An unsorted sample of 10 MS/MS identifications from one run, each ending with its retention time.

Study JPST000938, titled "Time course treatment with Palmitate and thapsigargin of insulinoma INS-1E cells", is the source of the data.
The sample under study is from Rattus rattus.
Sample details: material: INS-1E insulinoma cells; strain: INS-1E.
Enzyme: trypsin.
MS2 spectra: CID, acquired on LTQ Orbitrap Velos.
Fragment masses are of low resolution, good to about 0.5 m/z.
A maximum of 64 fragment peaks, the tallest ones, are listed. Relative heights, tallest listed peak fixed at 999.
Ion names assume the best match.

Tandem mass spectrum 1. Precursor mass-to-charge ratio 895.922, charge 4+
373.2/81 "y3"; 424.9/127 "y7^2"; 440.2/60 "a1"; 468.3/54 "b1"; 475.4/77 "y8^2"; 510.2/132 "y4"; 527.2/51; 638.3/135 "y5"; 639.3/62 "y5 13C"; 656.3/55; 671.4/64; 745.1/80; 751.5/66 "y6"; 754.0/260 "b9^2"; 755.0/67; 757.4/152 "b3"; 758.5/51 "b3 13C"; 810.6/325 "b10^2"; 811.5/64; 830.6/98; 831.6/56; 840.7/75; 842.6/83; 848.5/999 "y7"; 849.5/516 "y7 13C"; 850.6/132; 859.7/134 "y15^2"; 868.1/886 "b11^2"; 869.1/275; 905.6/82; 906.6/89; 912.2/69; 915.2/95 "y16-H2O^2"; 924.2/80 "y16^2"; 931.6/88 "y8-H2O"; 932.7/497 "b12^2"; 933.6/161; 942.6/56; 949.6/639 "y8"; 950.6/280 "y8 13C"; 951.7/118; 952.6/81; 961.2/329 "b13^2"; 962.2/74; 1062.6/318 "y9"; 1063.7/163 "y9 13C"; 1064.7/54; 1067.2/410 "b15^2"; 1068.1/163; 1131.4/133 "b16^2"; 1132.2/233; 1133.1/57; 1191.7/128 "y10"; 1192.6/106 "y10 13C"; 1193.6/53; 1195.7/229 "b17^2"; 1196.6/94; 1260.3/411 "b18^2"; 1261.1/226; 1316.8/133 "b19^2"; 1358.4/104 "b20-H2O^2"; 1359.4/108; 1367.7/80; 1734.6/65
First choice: (itraq8)-YC(cam)EERESTFLDEGPDEQEITPLQHTPR
Estimated confidence: near certain
RT (min): 47.7

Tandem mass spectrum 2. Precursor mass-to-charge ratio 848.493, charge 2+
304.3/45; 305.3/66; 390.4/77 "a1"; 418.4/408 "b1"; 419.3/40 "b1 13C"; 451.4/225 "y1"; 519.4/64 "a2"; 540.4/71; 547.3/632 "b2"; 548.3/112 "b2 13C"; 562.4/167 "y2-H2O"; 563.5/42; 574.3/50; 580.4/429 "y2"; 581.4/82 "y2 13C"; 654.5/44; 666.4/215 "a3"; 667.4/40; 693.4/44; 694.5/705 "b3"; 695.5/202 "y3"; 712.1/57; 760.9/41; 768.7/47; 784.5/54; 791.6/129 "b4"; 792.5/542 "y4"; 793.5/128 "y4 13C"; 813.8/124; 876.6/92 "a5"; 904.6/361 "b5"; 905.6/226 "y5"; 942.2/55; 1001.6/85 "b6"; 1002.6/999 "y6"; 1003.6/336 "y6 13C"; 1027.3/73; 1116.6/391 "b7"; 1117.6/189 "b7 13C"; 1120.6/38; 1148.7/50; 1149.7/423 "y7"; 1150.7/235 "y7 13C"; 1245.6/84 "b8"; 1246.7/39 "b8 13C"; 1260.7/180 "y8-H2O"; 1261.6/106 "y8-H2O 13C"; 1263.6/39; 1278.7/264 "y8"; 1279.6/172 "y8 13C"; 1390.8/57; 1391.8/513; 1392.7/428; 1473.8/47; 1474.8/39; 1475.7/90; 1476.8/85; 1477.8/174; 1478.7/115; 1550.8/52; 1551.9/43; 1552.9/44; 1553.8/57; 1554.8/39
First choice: (itraq8)-IEFPLPDEK(itraq8)
Estimated confidence: near certain
RT (min): 52.0

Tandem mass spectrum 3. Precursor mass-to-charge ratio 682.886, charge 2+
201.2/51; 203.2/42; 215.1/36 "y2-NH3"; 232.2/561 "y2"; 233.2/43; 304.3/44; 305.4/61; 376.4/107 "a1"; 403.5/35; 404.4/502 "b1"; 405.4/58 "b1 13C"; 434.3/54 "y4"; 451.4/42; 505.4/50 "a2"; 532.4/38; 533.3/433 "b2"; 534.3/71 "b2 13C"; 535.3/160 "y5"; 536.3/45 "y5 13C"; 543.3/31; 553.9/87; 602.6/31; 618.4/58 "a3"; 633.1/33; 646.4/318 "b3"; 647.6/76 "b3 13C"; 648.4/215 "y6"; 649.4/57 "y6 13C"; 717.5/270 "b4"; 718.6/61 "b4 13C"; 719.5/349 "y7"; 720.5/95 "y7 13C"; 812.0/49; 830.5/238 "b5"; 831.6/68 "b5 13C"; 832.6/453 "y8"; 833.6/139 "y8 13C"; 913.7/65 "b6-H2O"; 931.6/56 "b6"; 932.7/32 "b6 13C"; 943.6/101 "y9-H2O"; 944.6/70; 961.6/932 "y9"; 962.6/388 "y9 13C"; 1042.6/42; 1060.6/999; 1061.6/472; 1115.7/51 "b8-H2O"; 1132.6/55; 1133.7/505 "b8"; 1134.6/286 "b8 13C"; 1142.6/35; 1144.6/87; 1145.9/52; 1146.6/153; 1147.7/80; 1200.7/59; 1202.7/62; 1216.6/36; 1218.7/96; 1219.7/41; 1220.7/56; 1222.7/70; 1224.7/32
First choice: (itraq8)-VELALTSDGR
Estimated confidence: near certain
RT (min): 46.3

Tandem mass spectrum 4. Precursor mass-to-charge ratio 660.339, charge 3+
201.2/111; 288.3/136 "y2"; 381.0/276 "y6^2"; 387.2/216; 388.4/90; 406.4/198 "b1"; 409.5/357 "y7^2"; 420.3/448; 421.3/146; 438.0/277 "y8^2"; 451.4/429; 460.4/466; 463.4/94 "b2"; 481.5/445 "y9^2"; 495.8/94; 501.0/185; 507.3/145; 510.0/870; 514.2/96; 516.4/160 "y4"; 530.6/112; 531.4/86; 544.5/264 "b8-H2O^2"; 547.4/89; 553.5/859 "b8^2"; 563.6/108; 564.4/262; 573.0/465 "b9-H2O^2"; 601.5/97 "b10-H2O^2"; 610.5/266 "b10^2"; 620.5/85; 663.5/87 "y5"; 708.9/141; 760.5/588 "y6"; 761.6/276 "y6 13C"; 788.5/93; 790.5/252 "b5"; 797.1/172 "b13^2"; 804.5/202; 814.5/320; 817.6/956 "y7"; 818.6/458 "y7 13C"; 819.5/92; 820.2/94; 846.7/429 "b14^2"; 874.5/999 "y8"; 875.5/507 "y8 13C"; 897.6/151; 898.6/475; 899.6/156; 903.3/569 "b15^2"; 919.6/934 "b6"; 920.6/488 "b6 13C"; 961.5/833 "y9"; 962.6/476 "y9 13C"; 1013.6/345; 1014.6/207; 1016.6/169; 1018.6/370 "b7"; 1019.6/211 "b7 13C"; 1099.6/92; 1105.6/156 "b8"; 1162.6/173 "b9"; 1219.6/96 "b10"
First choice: (itraq8)-TGPTEEVSGGPM(ox)EVLR
Estimated confidence: near certain
RT (min): 40.7

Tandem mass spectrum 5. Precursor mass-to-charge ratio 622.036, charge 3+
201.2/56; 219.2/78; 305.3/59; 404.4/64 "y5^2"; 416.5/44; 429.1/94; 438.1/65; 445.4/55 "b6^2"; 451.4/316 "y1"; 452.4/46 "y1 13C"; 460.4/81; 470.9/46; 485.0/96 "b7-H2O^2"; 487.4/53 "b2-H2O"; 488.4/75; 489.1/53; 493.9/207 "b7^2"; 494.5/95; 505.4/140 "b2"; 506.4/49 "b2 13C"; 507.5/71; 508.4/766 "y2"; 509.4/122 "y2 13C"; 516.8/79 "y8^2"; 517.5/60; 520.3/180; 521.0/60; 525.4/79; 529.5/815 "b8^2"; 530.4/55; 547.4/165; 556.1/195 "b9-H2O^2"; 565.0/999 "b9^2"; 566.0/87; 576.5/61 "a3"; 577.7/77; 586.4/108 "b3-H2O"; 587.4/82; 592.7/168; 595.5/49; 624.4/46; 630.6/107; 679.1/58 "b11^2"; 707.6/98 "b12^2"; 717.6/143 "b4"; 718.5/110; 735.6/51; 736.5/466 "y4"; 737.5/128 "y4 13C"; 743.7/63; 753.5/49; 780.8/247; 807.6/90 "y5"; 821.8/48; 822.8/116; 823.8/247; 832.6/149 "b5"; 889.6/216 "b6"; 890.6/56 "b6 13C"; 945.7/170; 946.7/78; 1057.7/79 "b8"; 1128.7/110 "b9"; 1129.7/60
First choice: (itraq8)-SLVLDGPAALDGK(itraq8)
Estimated confidence: near certain
RT (min): 50.5

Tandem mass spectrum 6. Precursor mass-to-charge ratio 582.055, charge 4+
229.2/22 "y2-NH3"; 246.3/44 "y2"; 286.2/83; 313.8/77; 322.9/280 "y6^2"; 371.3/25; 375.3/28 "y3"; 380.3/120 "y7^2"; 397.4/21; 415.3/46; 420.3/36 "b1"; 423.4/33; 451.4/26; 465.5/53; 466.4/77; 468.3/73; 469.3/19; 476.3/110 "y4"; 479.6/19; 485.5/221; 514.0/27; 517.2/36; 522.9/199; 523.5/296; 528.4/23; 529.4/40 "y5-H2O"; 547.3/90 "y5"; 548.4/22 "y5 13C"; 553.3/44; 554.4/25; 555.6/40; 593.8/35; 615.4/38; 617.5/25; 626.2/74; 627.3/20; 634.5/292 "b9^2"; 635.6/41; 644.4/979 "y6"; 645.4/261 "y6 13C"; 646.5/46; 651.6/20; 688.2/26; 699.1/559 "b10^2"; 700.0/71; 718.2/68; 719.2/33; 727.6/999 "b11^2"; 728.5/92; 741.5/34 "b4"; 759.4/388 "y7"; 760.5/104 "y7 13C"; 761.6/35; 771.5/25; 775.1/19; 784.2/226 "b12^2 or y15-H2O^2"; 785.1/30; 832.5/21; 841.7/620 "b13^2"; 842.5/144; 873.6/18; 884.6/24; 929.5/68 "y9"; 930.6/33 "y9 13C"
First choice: (itraq8)-DLAHTPSQLEGLDPATEAR
Estimated confidence: near certain
RT (min): 46.1

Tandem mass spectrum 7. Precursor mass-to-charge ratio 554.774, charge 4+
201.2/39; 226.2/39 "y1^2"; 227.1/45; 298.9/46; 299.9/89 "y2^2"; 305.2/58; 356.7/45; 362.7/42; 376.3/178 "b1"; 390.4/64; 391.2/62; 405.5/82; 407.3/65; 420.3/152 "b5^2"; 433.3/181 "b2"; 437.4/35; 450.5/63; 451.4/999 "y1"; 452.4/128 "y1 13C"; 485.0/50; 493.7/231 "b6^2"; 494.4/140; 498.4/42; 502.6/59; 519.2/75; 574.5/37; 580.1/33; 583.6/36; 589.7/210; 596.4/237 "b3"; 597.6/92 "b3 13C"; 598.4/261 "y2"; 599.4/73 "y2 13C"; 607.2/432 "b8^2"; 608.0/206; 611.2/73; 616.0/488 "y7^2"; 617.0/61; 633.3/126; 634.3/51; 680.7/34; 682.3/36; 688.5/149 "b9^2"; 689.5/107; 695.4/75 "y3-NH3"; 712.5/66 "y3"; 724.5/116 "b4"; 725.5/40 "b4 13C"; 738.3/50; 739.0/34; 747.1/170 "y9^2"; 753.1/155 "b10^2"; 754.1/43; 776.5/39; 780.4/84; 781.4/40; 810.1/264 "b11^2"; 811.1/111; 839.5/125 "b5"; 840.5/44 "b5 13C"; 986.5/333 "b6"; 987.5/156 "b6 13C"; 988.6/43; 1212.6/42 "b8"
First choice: (itraq8)-AGYQDM(ox)PEYENFK(itraq8)
Estimated confidence: near certain
RT (min): 41.8

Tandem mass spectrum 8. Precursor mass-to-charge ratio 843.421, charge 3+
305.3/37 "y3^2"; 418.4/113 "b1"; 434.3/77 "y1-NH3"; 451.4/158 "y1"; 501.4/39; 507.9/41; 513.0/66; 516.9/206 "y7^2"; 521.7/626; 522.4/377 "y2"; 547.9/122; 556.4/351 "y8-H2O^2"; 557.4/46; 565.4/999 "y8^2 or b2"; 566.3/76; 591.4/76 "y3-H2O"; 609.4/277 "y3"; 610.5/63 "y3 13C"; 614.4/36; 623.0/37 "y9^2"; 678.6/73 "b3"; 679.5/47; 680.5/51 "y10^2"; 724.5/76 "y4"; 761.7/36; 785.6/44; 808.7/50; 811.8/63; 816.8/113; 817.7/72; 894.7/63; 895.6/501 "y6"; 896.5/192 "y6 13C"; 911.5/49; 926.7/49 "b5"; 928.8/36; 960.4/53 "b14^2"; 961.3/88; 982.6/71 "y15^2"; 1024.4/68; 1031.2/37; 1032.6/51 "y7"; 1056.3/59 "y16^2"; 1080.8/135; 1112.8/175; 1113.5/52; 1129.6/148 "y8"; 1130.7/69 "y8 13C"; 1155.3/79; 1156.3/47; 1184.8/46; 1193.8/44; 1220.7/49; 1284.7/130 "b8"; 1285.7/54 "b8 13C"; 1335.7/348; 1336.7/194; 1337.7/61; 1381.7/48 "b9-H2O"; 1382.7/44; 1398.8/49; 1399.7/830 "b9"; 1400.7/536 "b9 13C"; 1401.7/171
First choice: (itraq8)-IM(ox)LFTNEDDPHGNDSAK(itraq8)
Estimated confidence: near certain
RT (min): 47.1

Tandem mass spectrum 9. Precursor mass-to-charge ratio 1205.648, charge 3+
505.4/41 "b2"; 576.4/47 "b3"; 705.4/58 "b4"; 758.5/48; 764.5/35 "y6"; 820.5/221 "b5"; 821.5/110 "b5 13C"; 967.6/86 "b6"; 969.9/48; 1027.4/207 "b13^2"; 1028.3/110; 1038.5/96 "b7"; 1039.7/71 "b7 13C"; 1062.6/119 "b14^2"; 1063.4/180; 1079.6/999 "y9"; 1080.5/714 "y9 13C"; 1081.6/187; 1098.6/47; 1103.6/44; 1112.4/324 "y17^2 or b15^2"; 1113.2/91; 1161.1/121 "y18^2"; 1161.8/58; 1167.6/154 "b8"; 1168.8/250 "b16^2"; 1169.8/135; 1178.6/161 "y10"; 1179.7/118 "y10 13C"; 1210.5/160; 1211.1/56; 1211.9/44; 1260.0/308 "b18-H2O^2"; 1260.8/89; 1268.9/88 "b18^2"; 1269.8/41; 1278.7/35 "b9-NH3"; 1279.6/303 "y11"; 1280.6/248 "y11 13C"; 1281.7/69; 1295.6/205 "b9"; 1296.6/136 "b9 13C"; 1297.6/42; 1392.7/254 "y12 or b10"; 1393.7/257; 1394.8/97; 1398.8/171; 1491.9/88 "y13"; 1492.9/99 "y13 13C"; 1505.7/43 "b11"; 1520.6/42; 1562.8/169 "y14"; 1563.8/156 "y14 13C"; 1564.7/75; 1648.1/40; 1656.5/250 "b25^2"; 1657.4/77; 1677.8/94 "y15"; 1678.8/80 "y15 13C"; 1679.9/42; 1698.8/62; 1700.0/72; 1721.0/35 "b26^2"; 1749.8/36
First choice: (itraq8)-SLAEDFAEQPIK(itraq8)DAVITVPAFFNQAER
Estimated confidence: near certain
RT (min): 64.4

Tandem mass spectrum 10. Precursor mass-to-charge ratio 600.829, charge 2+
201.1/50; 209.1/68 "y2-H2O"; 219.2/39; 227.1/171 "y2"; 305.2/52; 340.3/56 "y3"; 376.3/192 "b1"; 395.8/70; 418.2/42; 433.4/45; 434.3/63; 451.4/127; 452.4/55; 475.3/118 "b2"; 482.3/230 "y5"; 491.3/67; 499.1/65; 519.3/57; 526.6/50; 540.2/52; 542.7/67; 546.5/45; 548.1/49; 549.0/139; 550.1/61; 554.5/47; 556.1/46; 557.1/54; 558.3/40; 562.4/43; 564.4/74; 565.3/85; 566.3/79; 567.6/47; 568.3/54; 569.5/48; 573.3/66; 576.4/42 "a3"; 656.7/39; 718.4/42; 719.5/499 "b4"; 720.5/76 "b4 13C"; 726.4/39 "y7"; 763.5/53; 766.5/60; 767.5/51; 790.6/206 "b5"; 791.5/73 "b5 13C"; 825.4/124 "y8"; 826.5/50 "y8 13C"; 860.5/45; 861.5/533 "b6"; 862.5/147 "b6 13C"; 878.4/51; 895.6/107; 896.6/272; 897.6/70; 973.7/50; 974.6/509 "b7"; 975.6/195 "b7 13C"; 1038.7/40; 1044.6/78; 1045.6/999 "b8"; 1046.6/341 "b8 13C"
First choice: (itraq8)-AVEDAALAH
Estimated confidence: near certain
RT (min): 32.7